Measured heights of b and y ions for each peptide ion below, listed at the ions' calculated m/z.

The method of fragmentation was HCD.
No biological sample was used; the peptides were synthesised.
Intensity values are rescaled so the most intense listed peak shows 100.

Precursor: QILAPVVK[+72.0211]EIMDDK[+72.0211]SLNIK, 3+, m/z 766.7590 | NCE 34
147.113|41 y1,242.150|32 b2,260.197|26 y2,355.234|23 b3,374.240|49 y3,426.271|38 b4,461.292|7 b8++,487.324|21 y4,574.356|45 y5,622.392|24 b6
689.350|27 y11++,721.461|38 b7,774.472|26 y6,889.499|35 y7,921.577|8 b8,1004.526|84 y8,1050.619|25 b9,1135.566|100 y9,1163.703|6 b10,1248.650|49 y10
1377.693|32 y11,1577.809|11 y12,1676.878|4 y13

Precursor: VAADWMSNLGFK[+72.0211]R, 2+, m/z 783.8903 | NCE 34
171.113|56 b2,175.119|32 y1,242.150|15 b3,357.177|20 b4,375.235|11 y2,522.303|9 y3,543.256|7 b5,579.325|47 y4,692.409|19 y5,806.452|24 y6
893.484|100 y7,1024.524|88 y8,1210.604|41 y9,1325.631|28 y10,1396.668|21 y11,1467.705|5 y12

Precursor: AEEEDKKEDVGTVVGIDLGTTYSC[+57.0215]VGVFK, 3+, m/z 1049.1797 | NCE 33
147.113|36 y1,197.128|12 y3++,294.181|41 y2,450.271|44 y4,549.340|27 y5,709.370|20 y6,796.402|38 y7,959.466|39 y8,1060.513|27 y9,1161.561|20 y10
1218.582|100 y11,1331.666|41 y12,1446.693|28 y13,1616.799|26 y15

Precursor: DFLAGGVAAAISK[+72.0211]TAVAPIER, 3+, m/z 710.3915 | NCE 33
175.119|23 y1,257.653|9 y4++,263.103|100 b2,293.171|2 y5++,304.162|5 y2,376.187|48 b3,417.246|2 y3,447.224|11 b4,504.245|4 b5,514.298|81 y4
561.267|10 b6,585.336|89 y5,660.335|10 b7,684.404|85 y6,731.372|10 b8,755.441|75 y7,802.409|11 b9,856.489|91 y8,873.446|15 b10,986.531|7 b11
1056.605|23 y9,1073.563|2 b12,1143.637|66 y10,1256.721|21 y11,1327.758|16 y12,1398.795|8 y13,1469.832|5 y14

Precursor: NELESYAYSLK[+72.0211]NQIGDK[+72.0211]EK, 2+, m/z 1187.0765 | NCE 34
147.113|9 y1,244.093|84 b2,276.155|8 y2,357.177|68 b3,476.271|40 y3,486.219|17 b4,573.251|5 b5,591.298|18 y4,648.320|100 y5,761.404|48 y6
807.352|9 b7,889.463|18 y7,1003.505|50 y8,1203.622|37 y9,1316.706|19 y10,1403.738|52 y11,1566.801|23 y12,1637.838|23 y13,1800.901|6 y14,1887.933|6 y15

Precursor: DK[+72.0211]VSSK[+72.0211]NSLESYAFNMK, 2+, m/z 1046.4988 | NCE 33
147.113|30 y1,278.153|8 y2,316.150|100 b2,392.196|18 y3,415.219|30 b3,539.265|24 y4,610.302|22 y5,652.303|10 y11++,773.365|11 y6,860.397|10 y7
1189.556|15 y10

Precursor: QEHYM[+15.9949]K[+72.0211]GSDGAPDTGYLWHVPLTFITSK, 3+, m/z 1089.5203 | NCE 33
147.113|29 y1,234.145|20 y2,335.193|41 y3,395.167|20 b3,448.277|21 y4,558.231|20 b4,611.246|17 b10++,906.529|100 y8,1221.484|19 b10,1292.521|17 b11
1328.736|16 y11